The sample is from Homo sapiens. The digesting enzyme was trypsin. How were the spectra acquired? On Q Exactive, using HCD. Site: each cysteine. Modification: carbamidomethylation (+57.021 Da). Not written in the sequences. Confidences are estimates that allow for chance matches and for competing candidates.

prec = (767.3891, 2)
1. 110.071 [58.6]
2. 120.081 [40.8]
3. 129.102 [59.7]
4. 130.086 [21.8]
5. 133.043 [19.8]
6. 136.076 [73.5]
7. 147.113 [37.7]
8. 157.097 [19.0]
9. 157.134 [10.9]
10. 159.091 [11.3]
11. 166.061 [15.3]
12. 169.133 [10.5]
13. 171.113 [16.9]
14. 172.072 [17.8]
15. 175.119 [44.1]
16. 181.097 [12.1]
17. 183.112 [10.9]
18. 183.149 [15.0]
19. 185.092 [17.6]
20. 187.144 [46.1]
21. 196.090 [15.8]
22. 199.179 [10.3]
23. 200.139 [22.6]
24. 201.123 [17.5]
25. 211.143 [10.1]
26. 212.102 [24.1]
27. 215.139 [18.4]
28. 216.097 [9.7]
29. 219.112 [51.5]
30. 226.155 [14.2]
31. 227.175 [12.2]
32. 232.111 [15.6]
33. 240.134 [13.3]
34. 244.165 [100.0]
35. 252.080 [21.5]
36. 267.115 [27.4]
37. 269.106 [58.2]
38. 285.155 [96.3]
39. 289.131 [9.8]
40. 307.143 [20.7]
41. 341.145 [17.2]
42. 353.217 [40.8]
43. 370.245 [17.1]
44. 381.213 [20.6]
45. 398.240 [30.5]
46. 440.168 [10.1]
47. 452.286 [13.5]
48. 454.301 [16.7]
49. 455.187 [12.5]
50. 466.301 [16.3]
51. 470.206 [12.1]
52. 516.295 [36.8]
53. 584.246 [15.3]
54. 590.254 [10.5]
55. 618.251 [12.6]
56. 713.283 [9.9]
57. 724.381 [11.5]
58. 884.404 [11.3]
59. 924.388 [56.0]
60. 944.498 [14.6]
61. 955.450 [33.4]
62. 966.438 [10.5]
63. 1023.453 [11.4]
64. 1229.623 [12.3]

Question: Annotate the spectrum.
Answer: 147.113 [y1] | 307.143 [y2] | 470.206 [y3] | 584.246 [y4] | 713.283 [y5] | 924.388 [y7] | 1023.453 [y8] | 171.113 [b2] | 285.155 [b3] | 398.240 [b4] | 129.102 [y1-H2O] | 130.086 [y1-NH3] | 289.131 [y2-H2O] | 381.213 [b4-NH3] | 370.245 [a4] | 341.145 [int PNE] | 455.187 [int PNEN] | 618.251 [int PNENY] | 133.043 [Imm-C(cam)] | 136.076 [Imm-Y]

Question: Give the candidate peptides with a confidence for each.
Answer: IGNLLVPNENYCK
Certainty: confident

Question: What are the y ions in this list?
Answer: y1, y2, y3, y4, y5, y7 and y8.